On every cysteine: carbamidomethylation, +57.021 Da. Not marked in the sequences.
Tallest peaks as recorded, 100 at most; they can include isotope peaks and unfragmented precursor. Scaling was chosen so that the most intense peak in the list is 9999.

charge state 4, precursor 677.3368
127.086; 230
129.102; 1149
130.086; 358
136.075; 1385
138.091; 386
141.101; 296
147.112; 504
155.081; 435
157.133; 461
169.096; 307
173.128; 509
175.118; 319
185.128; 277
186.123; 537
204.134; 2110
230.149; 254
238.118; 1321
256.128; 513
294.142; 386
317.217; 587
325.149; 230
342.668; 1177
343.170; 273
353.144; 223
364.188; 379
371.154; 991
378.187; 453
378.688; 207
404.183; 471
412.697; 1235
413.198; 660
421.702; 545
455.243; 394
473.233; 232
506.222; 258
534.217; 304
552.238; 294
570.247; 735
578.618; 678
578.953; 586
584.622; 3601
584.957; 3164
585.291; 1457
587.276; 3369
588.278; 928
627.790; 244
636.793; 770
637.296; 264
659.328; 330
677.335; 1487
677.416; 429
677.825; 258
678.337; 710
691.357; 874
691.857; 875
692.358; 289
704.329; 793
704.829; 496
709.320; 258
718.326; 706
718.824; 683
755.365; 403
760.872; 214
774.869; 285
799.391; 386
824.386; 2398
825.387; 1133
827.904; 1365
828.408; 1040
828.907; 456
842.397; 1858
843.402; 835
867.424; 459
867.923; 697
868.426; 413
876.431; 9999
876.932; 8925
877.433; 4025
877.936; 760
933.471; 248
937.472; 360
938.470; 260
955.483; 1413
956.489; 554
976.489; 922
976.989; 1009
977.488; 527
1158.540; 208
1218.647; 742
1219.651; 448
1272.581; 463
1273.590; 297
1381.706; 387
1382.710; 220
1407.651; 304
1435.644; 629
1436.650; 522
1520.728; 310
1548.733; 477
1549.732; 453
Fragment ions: y1 = 147.112, y2 = 204.134, y3 = 317.217, y10 = 1218.647, y11 = 1381.706, y11++ = 691.357, y13++ = 799.391, y14++ = 827.904, y15++ = 876.431, y15+++ = 584.622, y17++ = 976.489, b2 = 230.149, b5 = 473.233, b6 = 587.276, b6++ = 294.142, b7++ = 342.668, b8 = 755.365, b8++ = 378.187, b9 = 842.397, b9++ = 421.702, b10 = 955.483, y1-H2O = 129.102, y1-NH3 = 130.086, y2-H2O = 186.123, y15-H2O++ = 867.424, y15-NH3++ = 867.923, b6-NH3 = 570.247, b9-H2O = 824.386, b9-H2O++ = 412.697, b10-H2O = 937.472, precursor++++ = 677.335, int PG-CO = 127.086, int PA-CO = 141.101, int PG = 155.081, int PA = 169.096, int PAS-H2O = 238.118, int PAS = 256.128, int PGTD = 371.154, int PGTDY = 534.217, Y immonium = 136.075, b7++ iso1 = 343.170, b8++ iso1 = 378.688, b9-H2O++ iso1 = 413.198, y15+++ iso1 = 584.957, y15+++ iso2 = 585.291, b6 iso1 = 588.278, y11++ iso1 = 691.857, y11++ iso2 = 692.358, b9-H2O iso1 = 825.387, y14++ iso1 = 828.408, y14++ iso2 = 828.907, b9 iso1 = 843.402, y15-NH3++ iso1 = 868.426, y15++ iso1 = 876.932, y15++ iso2 = 877.433, y15++ iso3 = 877.936, b10-H2O iso1 = 938.470, b10 iso1 = 956.489, y17++ iso1 = 976.989, y17++ iso2 = 977.488, y10 iso1 = 1219.651, y11 iso1 = 1382.710
Candidates, best first:
1. TKGDANPASIPGTDYPIREENYIGK, probability 0.99
Modified residues: none
Molecular formula: C118H184N32O41
Precursor error: -4.3 ppm
Matched intensity: 83%
Bond coverage: 14 of 24
Species: Nitrososphaera viennensis
Order not fixed by the main ion series: T1-K2, G3-A5, T13-D14, P16-Y22

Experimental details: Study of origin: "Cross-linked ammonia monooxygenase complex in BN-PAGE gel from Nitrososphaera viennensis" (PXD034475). Source organism: Nitrososphaera viennensis EN76. Sample conditions: strain: EN76; material: membrane protein complex (ammonia monooxygenase band); treatment: DSSO cross-linking; medium: freshwater medium with ammonium chloride and pyruvate, continuous culture; extract: DDM membrane extract, BN-PAGE band 7. Digest: trypsin. Spectra were recorded on Q Exactive HF using HCD fragmentation.